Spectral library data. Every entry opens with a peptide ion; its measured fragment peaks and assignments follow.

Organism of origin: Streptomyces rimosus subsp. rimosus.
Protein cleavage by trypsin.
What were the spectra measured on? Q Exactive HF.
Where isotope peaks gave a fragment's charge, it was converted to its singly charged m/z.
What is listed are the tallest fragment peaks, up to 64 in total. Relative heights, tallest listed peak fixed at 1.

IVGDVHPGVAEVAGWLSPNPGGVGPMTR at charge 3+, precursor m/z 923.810
(191.087,0.033); (201.124,0.041) <internal-LS>; (212.104,0.163) <internal-PN>; (213.160,0.042) <b2>; (216.115,0.027)
(244.111,0.043); (311.172,0.020) <b6²⁺>; (315.144,0.021) <internal-AGW>; (504.264,0.033) <y4>; (544.260,0.021) <y5-NH3>
(561.283,0.171) <y5>; (621.338,0.064) <b6>; (681.365,0.023); (717.374,0.059) <y7>; (740.365,0.046)
(761.385,0.021); (774.393,0.111) <y8>; (843.499,0.022); (854.423,0.024) <y9-NH3>; (862.409,0.051)
(867.435,0.021); (871.448,0.773) <y9>; (874.481,0.055) <b9>; (879.459,0.028); (945.517,0.025) <b10>
(961.481,0.076); (968.465,0.025) <y10-NH3>; (980.518,0.025); (985.491,0.103) <y10>; (996.468,0.034)
(1005.559,0.038); (1032.522,0.037); (1053.639,0.077); (1060.535,0.028); (1065.526,0.030) <y11-NH3>
(1067.544,0.023); (1074.563,0.144) <b11>; (1076.537,0.028); (1082.545,1.000) <y11>; (1089.537,0.045)
(1131.585,0.019); (1151.557,0.031) <y12-H2O>; (1158.512,0.026); (1169.578,0.672) <y12>; (1173.630,0.114) <b12>
(1182.691,0.062); (1184.675,0.022); (1188.610,0.043); (1243.674,0.025); (1244.667,0.118) <b13>
(1275.626,0.033); (1282.663,0.234) <y13>; (1289.692,0.053); (1301.690,0.373) <b14>; (1314.685,0.019)
(1388.700,0.044); (1459.779,0.094) <a15>; (1470.765,0.027); (1487.764,0.160) <b15>; (1525.769,0.074) <y15>
(1600.858,0.087) <b16>; (1669.883,0.078) <b17-H2O>; (1687.879,0.098) <b17>; (1846.963,0.259)
Reliability: secure

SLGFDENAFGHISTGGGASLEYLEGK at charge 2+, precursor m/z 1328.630
(186.124,0.080) <y2-H2O>; (201.124,0.136) <b2>; (204.135,0.487) <y2>; (258.145,0.119) <b3>; (315.167,0.380) <y3-H2O>
(333.178,0.464) <y3>; (406.200,0.080) <internal-LEY>; (446.263,0.471) <y4>; (609.327,0.659) <y5>; (738.367,0.378) <y6>
(816.356,0.099) <b8-H2O>; (817.333,0.075) <b8-NH3>; (834.361,0.209) <b8>; (851.461,0.151) <y7>; (938.485,0.280) <y8>
(1024.478,0.089) <b21²⁺>; (1066.541,0.076) <y10>; (1067.530,0.131); (1088.493,0.087); (1123.568,0.146) <y11>
(1147.519,0.316) <a11>; (1157.513,0.076) <b11-H2O>; (1158.492,0.103) <b11-NH3>; (1175.512,0.779) <b11>; (1180.587,0.392) <y12>
(1260.604,0.113) <a12>; (1281.634,0.274) <y13>; (1285.630,0.112); (1288.600,0.673) <b12>; (1319.649,0.093)
(1357.624,0.073) <b13-H2O>; (1368.667,1.000) <y14>; (1375.636,0.259) <b13>; (1416.735,0.332); (1458.671,0.073) <b14-H2O>
(1472.707,0.099); (1476.668,0.084) <b14>; (1481.749,0.399) <y15>; (1533.705,0.094) <b15>; (1590.720,0.099) <b16>
(1618.813,0.155) <y16>; (1645.893,0.090); (1647.781,0.097); (1675.832,0.657) <y17>; (1718.787,0.248) <b18>
(1787.803,0.311) <b19-H2O>; (1805.841,0.096); (1822.893,0.200) <y18>; (1893.956,0.156) <y19>; (1918.896,0.182) <b20>
(2007.976,0.080) <y20>; (2030.923,0.095) <b21-NH3>; (2047.928,0.079) <b21>; (2047.954,0.220); (2049.910,0.078)
(2137.021,0.221) <y21>; (2211.029,0.091) <b22>; (2211.989,0.127); (2252.047,0.100) <y22>; (2324.089,0.204) <b23>
(2453.104,0.115) <b24>; (2456.146,0.265) <y24>; (2621.247,0.101); (2638.247,0.431)
Reliability: secure